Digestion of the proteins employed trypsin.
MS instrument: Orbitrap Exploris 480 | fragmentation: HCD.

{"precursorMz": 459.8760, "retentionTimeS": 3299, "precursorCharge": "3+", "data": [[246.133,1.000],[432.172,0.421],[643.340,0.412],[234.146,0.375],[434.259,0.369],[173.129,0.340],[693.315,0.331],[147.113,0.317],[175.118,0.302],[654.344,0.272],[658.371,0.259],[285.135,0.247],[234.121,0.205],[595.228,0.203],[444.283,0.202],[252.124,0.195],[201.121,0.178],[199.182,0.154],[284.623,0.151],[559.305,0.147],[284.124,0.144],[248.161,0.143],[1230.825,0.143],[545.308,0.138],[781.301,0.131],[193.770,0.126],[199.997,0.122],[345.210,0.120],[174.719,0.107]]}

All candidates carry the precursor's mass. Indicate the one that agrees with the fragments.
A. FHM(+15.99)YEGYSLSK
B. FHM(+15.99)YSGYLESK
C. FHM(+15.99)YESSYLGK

A - FHM(+15.99)YEGYSLSK. b and y ions matched to peaks: 8 for A, 5 for B and 5 for C.

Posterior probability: 99%
Explained peaks: 432.172: b3; 234.146: y2; 434.259: y4; 147.113: y1; 654.344: y6; 285.135: b2; 595.228: b4; 781.301: b6